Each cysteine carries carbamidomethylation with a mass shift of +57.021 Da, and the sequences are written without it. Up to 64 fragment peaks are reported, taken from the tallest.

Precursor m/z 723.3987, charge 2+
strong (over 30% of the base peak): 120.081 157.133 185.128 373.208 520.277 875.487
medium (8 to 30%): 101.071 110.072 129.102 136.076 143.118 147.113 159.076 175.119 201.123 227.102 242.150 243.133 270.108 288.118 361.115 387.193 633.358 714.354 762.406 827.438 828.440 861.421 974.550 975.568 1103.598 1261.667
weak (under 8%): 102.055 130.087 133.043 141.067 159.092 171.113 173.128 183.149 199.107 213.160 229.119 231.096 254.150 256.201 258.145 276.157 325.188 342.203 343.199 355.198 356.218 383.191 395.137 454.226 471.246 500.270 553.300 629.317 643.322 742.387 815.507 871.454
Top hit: ALGTEVIQ[Deamidated]LFPEK 0.99
Modified residues: deamidation on Q8; Elemental formula: C67H108N14O21; Calculated monoisotopic mass: 1444.7813 Da; Precursor error: +1.0 ppm; Share of listed intensity explained: 74%; Backbone bonds with an ion: 11 of 12; Source protein: Apoptosis-inducing factor 1, mitochondrial (AIFM1, O95831); Taxon: Homo sapiens; Observed mass: 1444.783 Da; Stretches of unproven order: A1-L2
Peak identities: imm. E at 102.06; imm. F at 120.08; y1-18 at 129.10; y1-17 at 130.09; int. GT-18 at 141.07; int. LG-28 at 143.12; y1 at 147.11; a2 at 157.13; int. GT at 159.08; int. LG at 171.11; b2 at 185.13; int. PE-28 at 199.11; int. EV-28 at 201.12; int. VI at 213.16; int. PE at 227.10; int. EV at 229.12; int. TE at 231.10; b3 at 242.15; int. IQ[Deamidated] at 243.13; y2-18 at 258.15; int. GTE-18 at 270.11; y2 at 276.16; int. GTE at 288.12; b4-18 at 325.19; int. EVI at 342.20; b4 at 343.20; y3-18 at 355.20; int. IQ[Deamidated]L at 356.22; y3 at 373.21; b5-18 at 454.23; int. EVIQ[Deamidated] at 471.25; y4 at 520.28; b6-18 at 553.30; y5 at 633.36; y6 at 762.41; y7 at 875.49; y8 at 974.55; y9 at 1103.60; y11 at 1261.67

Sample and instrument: The sample originates from Homo sapiens. Conditions of this sample: material: liver tissue; method: LC-MS/MS, Q Exactive HF. The digest was prepared with trypsin. Frag. method: HCD.